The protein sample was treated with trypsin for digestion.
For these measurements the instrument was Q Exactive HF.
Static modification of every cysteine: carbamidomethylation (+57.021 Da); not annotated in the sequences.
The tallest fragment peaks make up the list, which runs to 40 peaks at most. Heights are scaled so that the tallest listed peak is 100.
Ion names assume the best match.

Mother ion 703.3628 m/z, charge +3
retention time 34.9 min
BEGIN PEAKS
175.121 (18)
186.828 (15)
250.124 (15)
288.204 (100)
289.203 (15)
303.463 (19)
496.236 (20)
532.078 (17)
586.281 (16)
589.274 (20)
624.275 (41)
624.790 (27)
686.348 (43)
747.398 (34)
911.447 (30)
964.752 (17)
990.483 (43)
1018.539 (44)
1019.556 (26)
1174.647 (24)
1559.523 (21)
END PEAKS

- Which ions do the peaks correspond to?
  175.12,y1
288.20,y2
496.24,b9++
589.27,b11++
624.79,b12++
747.40,y6
990.48,y18++
1018.54,y9
1174.65,y11

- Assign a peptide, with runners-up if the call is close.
  KPENEQAHGVSAITDKDLR, 0.99

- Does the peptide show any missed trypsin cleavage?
  Cleavage did not occur after K16; the total is 1.